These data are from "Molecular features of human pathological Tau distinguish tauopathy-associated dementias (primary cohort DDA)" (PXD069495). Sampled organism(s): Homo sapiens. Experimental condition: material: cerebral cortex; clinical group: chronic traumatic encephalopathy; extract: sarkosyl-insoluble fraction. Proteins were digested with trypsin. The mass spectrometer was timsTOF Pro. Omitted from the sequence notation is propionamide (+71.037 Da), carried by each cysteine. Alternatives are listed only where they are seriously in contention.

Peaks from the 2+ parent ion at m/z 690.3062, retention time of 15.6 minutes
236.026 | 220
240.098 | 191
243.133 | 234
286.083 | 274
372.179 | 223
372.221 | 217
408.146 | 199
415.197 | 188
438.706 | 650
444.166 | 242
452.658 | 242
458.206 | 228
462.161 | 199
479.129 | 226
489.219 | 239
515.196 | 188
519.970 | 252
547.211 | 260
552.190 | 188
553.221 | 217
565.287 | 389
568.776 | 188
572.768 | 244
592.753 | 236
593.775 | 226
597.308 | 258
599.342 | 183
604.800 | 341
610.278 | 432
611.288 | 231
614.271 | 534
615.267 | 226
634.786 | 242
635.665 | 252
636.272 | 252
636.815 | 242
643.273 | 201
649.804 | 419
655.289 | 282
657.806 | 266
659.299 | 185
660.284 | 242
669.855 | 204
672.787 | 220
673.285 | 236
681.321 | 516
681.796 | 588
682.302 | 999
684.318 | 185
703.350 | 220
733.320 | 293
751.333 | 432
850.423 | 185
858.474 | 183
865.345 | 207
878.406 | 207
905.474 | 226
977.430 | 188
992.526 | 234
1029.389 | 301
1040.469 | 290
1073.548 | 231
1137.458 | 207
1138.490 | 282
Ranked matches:
1. ELEEQHGIHCN | 0.45
Precursor neutral mass: 1378.598 Da
Fragment assignments:
236.026 | 220 <unassigned>
240.098 | 191 <unassigned>
243.133 | 234 <b2>
286.083 | 274 <unassigned>
372.179 | 223 <b3>
372.221 | 217 <unassigned>
408.146 | 199 <unassigned>
415.197 | 188 <unassigned>
438.706 | 650 <unassigned>
444.166 | 242 <y3>
452.658 | 242 <unassigned>
458.206 | 228 <unassigned>
462.161 | 199 <unassigned>
479.129 | 226 <unassigned>
489.219 | 239 <unassigned>
515.196 | 188 <unassigned>
519.970 | 252 <unassigned>
547.211 | 260 <unassigned>
552.190 | 188 <unassigned>
553.221 | 217 <unassigned>
565.287 | 389 <unassigned>
568.776 | 188 <unassigned>
572.768 | 244 <unassigned>
592.753 | 236 <unassigned>
593.775 | 226 <unassigned>
597.308 | 258 <unassigned>
599.342 | 183 <unassigned>
604.800 | 341 <unassigned>
610.278 | 432 <unassigned>
611.288 | 231 <unassigned>
614.271 | 534 <y5>
615.267 | 226 <b10-H2O²⁺>
634.786 | 242 <unassigned>
635.665 | 252 <unassigned>
636.272 | 252 <unassigned>
636.815 | 242 <unassigned>
643.273 | 201 <unassigned>
649.804 | 419 <unassigned>
655.289 | 282 <unassigned>
657.806 | 266 <unassigned>
659.299 | 185 <unassigned>
660.284 | 242 <unassigned>
669.855 | 204 <unassigned>
672.787 | 220 <unassigned>
673.285 | 236 <unassigned>
681.321 | 516 <unassigned>
681.796 | 588 <p-NH3²⁺>
682.302 | 999 <unassigned>
684.318 | 185 <unassigned>
703.350 | 220 <unassigned>
733.320 | 293 <unassigned>
751.333 | 432 <y6>
850.423 | 185 <unassigned>
858.474 | 183 <unassigned>
865.345 | 207 <unassigned>
878.406 | 207 <unassigned>
905.474 | 226 <unassigned>
977.430 | 188 <unassigned>
992.526 | 234 <unassigned>
1029.389 | 301 <unassigned>
1040.469 | 290 <unassigned>
1073.548 | 231 <unassigned>
1137.458 | 207 <y9>
1138.490 | 282 <unassigned>